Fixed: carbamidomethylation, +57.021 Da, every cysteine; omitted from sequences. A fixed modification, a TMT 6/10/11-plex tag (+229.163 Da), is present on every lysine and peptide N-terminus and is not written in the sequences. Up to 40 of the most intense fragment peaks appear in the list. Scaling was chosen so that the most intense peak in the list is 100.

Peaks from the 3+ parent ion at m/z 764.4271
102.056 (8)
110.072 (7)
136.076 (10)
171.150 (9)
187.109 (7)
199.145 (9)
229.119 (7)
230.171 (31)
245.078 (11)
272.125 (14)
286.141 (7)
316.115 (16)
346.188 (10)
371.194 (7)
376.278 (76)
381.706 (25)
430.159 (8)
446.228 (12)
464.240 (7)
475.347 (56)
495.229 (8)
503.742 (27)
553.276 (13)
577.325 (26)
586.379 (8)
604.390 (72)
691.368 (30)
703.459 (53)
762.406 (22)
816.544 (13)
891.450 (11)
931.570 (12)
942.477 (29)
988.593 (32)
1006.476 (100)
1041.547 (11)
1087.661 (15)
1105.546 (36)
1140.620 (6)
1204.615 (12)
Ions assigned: 376.278: y1, 475.347: y2, 604.390: y3, 703.459: y4, 816.544: y5, 931.570: y6, 988.593: y7, 1087.661: y8, 464.240: b2, 577.325: b3, 691.368: b4, 762.406: b5, 891.450: b6, 1006.476: b7, 1105.546: b8, 1204.615: b9, 586.379: y3-18, 446.228: b2-18, 942.477: b7-64, 1041.547: b8-64, 1140.620: b9-64, 171.150: int VV-28, 199.145: int VV, 229.119: int DL, 245.078: int ED, 272.125: int VGD, 286.141: int GDL, 316.115: int AED, 371.194: int VVGD, 430.159: int NAED, 102.056: immonium E, 230.171: cleaved tag
Interpretation: M(+15.99)SINAEDVVVGDLVEVK (0.99)
Modified residues: oxidation on M1 | Intensity explained: 88% | Backbone bonds with an ion: 15 of 16 | Protein's organism: Rattus norvegicus | Observed mass: 2290.259 Da

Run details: The sample material stems from Rattus norvegicus. Recorded for this sample: strain: INS-1E; material: cell lysate; medium: Krebs-Ringer bicarbonate HEPES buffer; extract: TiO2 phosphopeptide-enriched; multiplexed conditions: high glucose 16.7 mM and low glucose 2.5 mM at 5, 30 and 60 min. Enzyme: trypsin. These spectra were measured on LTQ Orbitrap Elite.